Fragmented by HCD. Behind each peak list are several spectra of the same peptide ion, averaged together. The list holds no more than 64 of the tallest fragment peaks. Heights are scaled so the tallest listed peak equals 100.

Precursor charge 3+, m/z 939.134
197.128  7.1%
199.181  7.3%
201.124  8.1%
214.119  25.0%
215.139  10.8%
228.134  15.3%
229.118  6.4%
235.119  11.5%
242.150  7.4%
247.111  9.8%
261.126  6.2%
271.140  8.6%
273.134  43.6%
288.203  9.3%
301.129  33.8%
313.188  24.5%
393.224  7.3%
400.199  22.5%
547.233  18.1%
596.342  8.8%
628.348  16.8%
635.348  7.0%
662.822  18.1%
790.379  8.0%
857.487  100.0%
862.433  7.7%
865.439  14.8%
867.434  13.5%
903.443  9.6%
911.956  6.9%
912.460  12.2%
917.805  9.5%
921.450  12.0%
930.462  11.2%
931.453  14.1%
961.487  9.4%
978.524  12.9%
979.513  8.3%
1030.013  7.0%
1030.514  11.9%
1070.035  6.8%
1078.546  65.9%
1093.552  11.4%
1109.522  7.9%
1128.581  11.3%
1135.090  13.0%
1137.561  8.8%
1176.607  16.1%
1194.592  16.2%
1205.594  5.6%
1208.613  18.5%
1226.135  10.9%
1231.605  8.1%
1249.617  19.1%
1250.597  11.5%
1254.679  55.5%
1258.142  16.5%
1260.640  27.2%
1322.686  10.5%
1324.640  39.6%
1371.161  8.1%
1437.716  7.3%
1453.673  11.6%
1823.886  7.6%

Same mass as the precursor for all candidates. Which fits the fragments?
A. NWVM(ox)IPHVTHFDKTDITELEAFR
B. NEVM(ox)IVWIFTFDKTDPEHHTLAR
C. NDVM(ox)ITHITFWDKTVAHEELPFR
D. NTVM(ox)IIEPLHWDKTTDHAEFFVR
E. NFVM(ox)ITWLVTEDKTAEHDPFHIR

NWVM(ox)IPHVTHFDKTDITELEAFR, option A. Series b and y, matched ions: 19 for A, 2 for B, 1 for C, 0 for D and 2 for E.

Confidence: near certain
Interpreted peaks: 1078.546 -> y_18++; 273.134 -> a_2; 301.129 -> b_2; 400.199 -> b_3; 1249.617 -> y_21-NH3++; 1208.613 -> y_20++; 547.233 -> b_4; 1258.142 -> y_21++; 1194.592 -> y_10; 1176.607 -> y_10-H2O; 865.439 -> y_7; 1135.090 -> y_19++; 978.524 -> y_8; 912.460 -> y_15++ M+1; 1030.514 -> y_17++ M+1; 1093.552 -> y_9; 1226.135 -> y_21-CH4SO++; 1322.686 -> y_11; 903.443 -> y_15-NH3++; 917.805 -> parent-CH4SO+++; 961.487 -> y_16++; 979.513 -> y_8 M+1; 1231.605 -> b_10; 1437.716 -> y_12; 393.224 -> y_3; 635.348 -> y_5; 1030.013 -> y_17++; 911.956 -> y_15++; 1070.035 -> y_18-NH3++